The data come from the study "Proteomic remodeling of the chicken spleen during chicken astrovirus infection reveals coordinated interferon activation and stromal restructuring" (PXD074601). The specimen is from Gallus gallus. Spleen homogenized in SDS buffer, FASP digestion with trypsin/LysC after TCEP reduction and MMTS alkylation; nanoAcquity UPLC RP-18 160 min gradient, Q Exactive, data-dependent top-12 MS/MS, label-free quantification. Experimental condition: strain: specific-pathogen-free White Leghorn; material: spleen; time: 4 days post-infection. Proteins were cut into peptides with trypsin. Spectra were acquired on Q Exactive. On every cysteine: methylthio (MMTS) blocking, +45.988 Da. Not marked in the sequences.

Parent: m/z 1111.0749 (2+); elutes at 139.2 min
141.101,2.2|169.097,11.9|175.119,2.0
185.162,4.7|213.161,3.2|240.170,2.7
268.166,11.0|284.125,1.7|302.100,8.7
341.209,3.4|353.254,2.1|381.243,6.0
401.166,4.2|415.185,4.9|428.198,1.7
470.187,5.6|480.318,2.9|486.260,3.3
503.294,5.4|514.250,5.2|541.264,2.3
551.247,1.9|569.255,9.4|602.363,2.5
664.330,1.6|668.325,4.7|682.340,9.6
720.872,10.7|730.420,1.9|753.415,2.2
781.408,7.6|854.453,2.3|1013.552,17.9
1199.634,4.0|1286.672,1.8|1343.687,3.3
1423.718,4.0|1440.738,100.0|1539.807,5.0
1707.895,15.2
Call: IVN(+0.98)GEPAVPGSWPWQVSLQR
Reliability: fairly confident, 95%
Also possible: none
Modified residues: deamidation on N3
Theoretical neutral mass: 2220.1328 Da
Precursor mass error: +1.1 ppm
Matched intensity: 83%
Organism: Gallus gallus
Measured neutral mass: 2220.135 Da
Ions assigned: {"int(PA-CO)": 141.101, "int(PA)": 169.097, "y1": 175.119, "b2": 213.161, "int(PAV)": 268.166, "int(GEP)": 284.125, "int(N(+0.98)GE)": 302.100, "int(VN(+0.98)GE)": 401.166, "a5": 486.260, "y4": 503.294, "b5": 514.250, "y5": 602.363, "b7-H2O": 664.330, "b7": 682.340, "y12++": 720.872, "y6": 730.420, "a8": 753.415, "b8": 781.408, "y15++": 854.453, "y8": 1013.552, "y9": 1199.634, "y10": 1286.672, "y11": 1343.687, "y12-NH3": 1423.718, "y12": 1440.738, "y13": 1539.807, "y15": 1707.895}